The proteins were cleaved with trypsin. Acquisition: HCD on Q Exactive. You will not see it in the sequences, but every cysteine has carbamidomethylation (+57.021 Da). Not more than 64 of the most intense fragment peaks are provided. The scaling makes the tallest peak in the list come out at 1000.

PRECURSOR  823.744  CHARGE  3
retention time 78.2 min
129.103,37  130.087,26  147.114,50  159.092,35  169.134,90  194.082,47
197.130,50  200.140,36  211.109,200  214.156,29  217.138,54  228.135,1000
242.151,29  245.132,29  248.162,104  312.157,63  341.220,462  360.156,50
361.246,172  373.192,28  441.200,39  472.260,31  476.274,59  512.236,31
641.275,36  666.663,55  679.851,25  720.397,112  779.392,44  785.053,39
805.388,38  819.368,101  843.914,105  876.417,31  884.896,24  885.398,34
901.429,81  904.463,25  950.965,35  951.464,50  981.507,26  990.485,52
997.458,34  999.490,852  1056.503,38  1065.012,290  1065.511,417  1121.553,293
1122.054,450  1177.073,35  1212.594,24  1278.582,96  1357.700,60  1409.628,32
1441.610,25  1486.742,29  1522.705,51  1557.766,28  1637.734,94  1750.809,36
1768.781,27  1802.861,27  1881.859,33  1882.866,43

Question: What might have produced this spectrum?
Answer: VQIMPVDEAEGYRFNPFDLTK
Confidence: 0.99
Other possibilities: nothing close

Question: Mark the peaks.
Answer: 129.10: y1-H2O, 130.09: y1-NH3, 147.11: y1, 169.13: internal PV-CO, 197.13: internal PV, 200.14: a2, 211.11: b2-NH3, 214.16: internal QI-CO, 217.14: internal IM-CO, 228.14: b2, 242.15: internal QI, 245.13: internal IM, 248.16: y2, 312.16: internal PVD, 341.22: b3, 360.16: internal PFD, 361.25: y3, 373.19: internal QIM, 441.20: internal PVDE, 472.26: b4, 476.27: y4, 512.24: internal PVDEA, 720.40: y6, 779.39: y13++, 843.91: y14++, 901.43: y15++, 950.97: y16++, 951.46: y16++ isotope, 981.51: y8, 990.49: y17-H2O++, 999.49: y17++, 1056.50: y18-NH3++, 1065.01: y18++, 1065.51: y18++ isotope, 1121.55: y19++, 1122.05: y19++ isotope, 1177.07: y20-NH3++, 1357.70: y11, 1486.74: y12, 1557.77: y13

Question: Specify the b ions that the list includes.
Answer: b2, b3 and b4.

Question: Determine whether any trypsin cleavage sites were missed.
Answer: missed=1; after R13.

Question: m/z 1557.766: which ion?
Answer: m/z 1557.766, ion y13, the last 13 residues (AEGYRFNPFDLTK), charge 1+.

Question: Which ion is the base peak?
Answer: Assignment for m/z 228.135: b2, i.e. the first 2 residues (VQ), charge 1+.